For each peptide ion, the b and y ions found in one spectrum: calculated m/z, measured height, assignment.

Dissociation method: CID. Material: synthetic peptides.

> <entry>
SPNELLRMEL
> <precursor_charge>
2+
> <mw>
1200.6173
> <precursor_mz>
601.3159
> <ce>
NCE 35
185.092(2.8) (b2)
261.145(8.2) (y2)
299.135(1.1) (b3)
331.189(0.4) (y5(2+))
392.185(5.8) (y3)
405.727(5.3) (b7(2+))
428.178(11.6) (b4)
452.252(6.5) (y7(2+))
471.247(6.3) (b8(2+))
509.273(6.9) (y8(2+))
535.769(100.0) (b9(2+))
541.262(13.0) (b5)
548.286(34.3) (y4)
557.800(17.1) (y9(2+))
654.346(11.5) (b6)
661.370(30.3) (y5)
774.454(23.1) (y6)
810.447(20.0) (b7)
903.497(7.8) (y7)
941.487(15.1) (b8)
1017.540(7.8) (y8)
1070.530(9.5) (b9)
1114.593(0.4) (y9)

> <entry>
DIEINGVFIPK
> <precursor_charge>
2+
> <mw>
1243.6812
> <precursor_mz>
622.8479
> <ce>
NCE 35
229.118(14.3) (b2)
244.166(53.7) (y2)
302.197(0.8) (y5(2+))
357.250(28.8) (y3)
358.161(31.5) (b3)
387.729(1.5) (y7(2+))
444.271(1.4) (y8(2+))
471.245(20.9) (b4)
504.318(23.3) (y4)
508.792(35.6) (y9(2+))
565.334(2.9) (y10(2+))
585.288(13.0) (b5)
603.386(7.1) (y5)
642.309(3.6) (b6)
660.408(23.4) (y6)
741.378(16.0) (b7)
774.451(49.1) (y7)
887.535(31.6) (y8)
888.446(35.1) (b8)
1001.530(100.0) (b9)
1016.578(40.3) (y9)
1098.583(4.6) (b10)
1129.662(0.2) (y10)

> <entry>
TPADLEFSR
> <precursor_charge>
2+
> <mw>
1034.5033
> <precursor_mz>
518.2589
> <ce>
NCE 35
175.119(1.7) (y1)
199.108(8.8) (b2)
262.151(3.7) (y2)
269.635(0.3) (y4(2+))
270.145(6.2) (b3)
326.177(1.2) (y5(2+))
383.690(0.8) (y6(2+))
385.172(12.2) (b4)
409.219(18.7) (y3)
419.209(2.1) (y7(2+))
467.735(100.0) (y8(2+))
498.256(6.4) (b5)
538.262(25.7) (y4)
627.298(4.6) (b6)
651.346(25.2) (y5)
766.373(32.3) (y6)
774.367(3.3) (b7)
837.410(39.0) (y7)
861.399(0.9) (b8)
934.463(3.6) (y8)

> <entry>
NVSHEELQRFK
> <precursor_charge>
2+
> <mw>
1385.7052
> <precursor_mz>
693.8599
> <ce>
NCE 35
214.119(2.4) (b2)
284.130(0.7) (b5(2+))
294.181(4.7) (y2)
301.151(1.9) (b3)
346.216(0.2) (y5(2+))
348.651(0.2) (b6(2+))
405.193(0.3) (b7(2+))
438.210(5.1) (b4)
450.282(13.8) (y3)
469.222(0.7) (b8(2+))
475.259(1.2) (y7(2+))
543.788(21.0) (y8(2+))
567.252(15.1) (b5)
578.341(26.7) (y4)
587.304(100.0) (y9(2+))
620.807(37.5) (b10(2+))
636.838(21.5) (y10(2+))
691.425(0.1) (y5)
696.295(0.7) (b6)
809.379(9.3) (b7)
820.468(28.5) (y6)
937.437(9.8) (b8)
949.510(28.3) (y7)
1086.569(13.0) (y8)
1093.538(8.0) (b9)
1173.601(22.4) (y9)
1240.607(2.5) (b10)
1272.670(0.1) (y10)

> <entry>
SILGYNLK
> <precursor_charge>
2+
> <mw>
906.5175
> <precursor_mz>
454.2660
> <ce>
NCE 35
147.113(0.3) (y1)
201.123(34.5) (b2)
260.197(0.3) (y2)
269.155(3.0) (y4(2+))
297.666(0.1) (y5(2+))
314.207(12.2) (b3)
354.208(12.5) (y6(2+))
371.229(2.6) (b4)
374.240(1.4) (y3)
410.750(1.0) (y7(2+))
534.292(0.7) (b5)
537.303(4.9) (y4)
594.325(34.6) (y5)
648.335(1.6) (b6)
707.409(100.0) (y6)
761.419(0.8) (b7)
820.493(0.1) (y7)

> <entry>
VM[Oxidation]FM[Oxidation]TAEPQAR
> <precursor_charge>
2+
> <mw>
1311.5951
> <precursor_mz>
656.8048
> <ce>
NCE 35
246.156(1.9) (y2)
247.111(10.6) (b2)
336.177(0.1) (y6(2+))
374.215(1.2) (y3)
394.180(5.4) (b3)
460.219(1.1) (y8(2+))
471.267(100.0) (y4)
533.753(18.6) (y9(2+))
541.215(12.2) (b4)
600.310(31.4) (y5)
607.271(9.8) (y10(2+))
642.263(6.8) (b5)
671.347(16.3) (y6)
713.300(13.5) (b6)
772.395(22.6) (y7)
842.342(48.8) (b7)
919.430(10.6) (y8)
939.395(1.1) (b8)
1066.499(61.0) (y9)
1067.454(24.7) (b9)
1138.491(5.6) (b10)

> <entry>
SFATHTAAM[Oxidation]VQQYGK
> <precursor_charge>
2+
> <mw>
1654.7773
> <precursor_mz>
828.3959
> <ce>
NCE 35
235.108(0.1) (b2)
306.145(2.3) (b3)
367.198(15.7) (y3)
394.190(1.5) (b8(2+))
407.193(4.6) (b4)
435.213(0.3) (y7(2+))
467.708(2.2) (b9(2+))
495.256(13.2) (y4)
517.242(4.1) (b10(2+))
544.251(18.1) (b5)
556.774(2.7) (y10(2+))
581.271(5.6) (b11(2+))
623.315(19.0) (y5)
625.303(28.4) (y11(2+))
645.299(35.6) (b6)
645.301(35.6) (b12(2+))
675.827(16.5) (y12(2+))
711.346(26.0) (y13(2+))
716.336(18.2) (b7)
722.383(21.3) (y6)
726.832(7.5) (b13(2+))
755.343(5.5) (b14(2+))
787.373(100.0) (b8)
869.419(16.5) (y7)
934.409(13.6) (b9)
940.456(40.1) (y8)
1011.493(56.7) (y9)
1033.477(25.8) (b10)
1112.541(55.6) (y10)
1161.536(21.4) (b11)
1249.599(21.9) (y11)
1289.594(22.7) (b12)
1350.647(4.2) (y12)
1421.684(1.4) (y13)
1452.658(15.5) (b13)
1509.679(6.1) (b14)

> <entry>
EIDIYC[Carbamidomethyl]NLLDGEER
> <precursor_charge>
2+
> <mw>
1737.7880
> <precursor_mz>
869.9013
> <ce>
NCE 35
304.162(13.9) (y2)
358.161(9.4) (b3)
416.214(1.3) (y7(2+))
433.204(5.0) (y3)
471.245(11.2) (b4)
473.235(1.9) (y8(2+))
490.226(50.2) (y4)
553.251(2.6) (y9(2+))
605.253(100.0) (y5)
634.308(20.8) (b5)
634.782(20.8) (y10(2+))
691.324(6.5) (y11(2+))
718.337(64.3) (y6)
748.838(15.1) (y12(2+))
794.339(10.9) (b6)
805.380(4.7) (y13(2+))
831.421(21.6) (y7)
908.382(5.6) (b7)
945.464(40.1) (y8)
1021.466(18.9) (b8)
1105.494(65.5) (y9)
1134.550(24.2) (b9)
1249.577(21.3) (b10)
1268.558(88.4) (y10)
1306.598(1.9) (b11)
1381.642(8.0) (y11)
1435.641(7.5) (b12)
1496.669(9.7) (y12)
1564.684(3.9) (b13)
1609.753(0.3) (y13)

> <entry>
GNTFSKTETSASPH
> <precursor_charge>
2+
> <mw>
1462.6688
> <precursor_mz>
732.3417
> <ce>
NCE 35
253.130(52.4) (y2)
273.119(5.1) (b3)
340.162(11.1) (y3)
411.199(5.8) (y4)
415.188(0.6) (y8(2+))
420.188(3.0) (b4)
433.206(0.2) (b8(2+))
479.235(3.9) (y9(2+))
498.231(21.5) (y5)
507.220(7.7) (b5)
522.751(9.0) (y10(2+))
527.246(0.7) (b10(2+))
596.286(29.0) (y11(2+))
599.278(34.9) (y6)
606.281(1.8) (b12(2+))
635.315(8.7) (b6)
646.810(46.2) (y12(2+))
654.807(6.8) (b13(2+))
736.362(2.0) (b7)
829.369(79.5) (y8)
865.405(22.9) (b8)
957.464(30.6) (y9)
966.453(14.0) (b9)
1044.496(60.9) (y10)
1053.485(11.6) (b10)
1124.522(25.2) (b11)
1191.564(12.4) (y11)
1211.554(100.0) (b12)
1292.612(2.0) (y12)
1308.607(9.2) (b13)

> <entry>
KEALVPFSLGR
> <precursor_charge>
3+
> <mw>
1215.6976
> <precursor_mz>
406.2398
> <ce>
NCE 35
173.116(0.8) (y3(2+))
175.119(0.2) (y1)
216.632(3.3) (y4(2+))
221.637(0.1) (b4(2+))
232.140(7.1) (y2)
258.145(0.5) (b2)
271.171(4.8) (b5(2+))
290.166(0.1) (y5(2+))
319.697(12.6) (b6(2+))
329.182(0.1) (b3)
338.692(100.0) (y6(2+))
345.224(4.5) (y3)
388.227(1.9) (y7(2+))
393.231(9.8) (b7(2+))
432.257(17.3) (y4)
436.747(5.2) (b8(2+))
442.266(11.6) (b4)
480.287(0.1) (y9(2+))
493.289(4.5) (b9(2+))
521.800(0.3) (b10(2+))
541.334(67.1) (b5)
579.325(6.9) (y5)
638.387(1.1) (b6)
676.378(9.1) (y6)
775.446(0.1) (y7)
785.456(1.8) (b7)
872.488(0.4) (b8)
888.530(0.1) (y8)

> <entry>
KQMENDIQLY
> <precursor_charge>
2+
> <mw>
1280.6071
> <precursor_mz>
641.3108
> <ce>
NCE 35
182.081(1.5) (y1)
257.161(0.7) (b2)
295.165(20.7) (y2)
316.147(0.1) (b5(2+))
373.661(0.2) (b6(2+))
388.201(2.8) (b3)
423.224(8.8) (y3)
430.203(3.2) (b7(2+))
494.232(19.4) (b8(2+))
517.244(6.1) (b4)
550.774(100.0) (b9(2+))
631.287(2.6) (b5)
651.335(0.3) (y5)
746.314(5.2) (b6)
765.378(1.9) (y6)
859.398(26.4) (b7)
894.420(1.8) (y7)
987.456(49.6) (b8)
1025.461(1.4) (y8)
1100.541(12.5) (b9)
1153.519(0.1) (y9)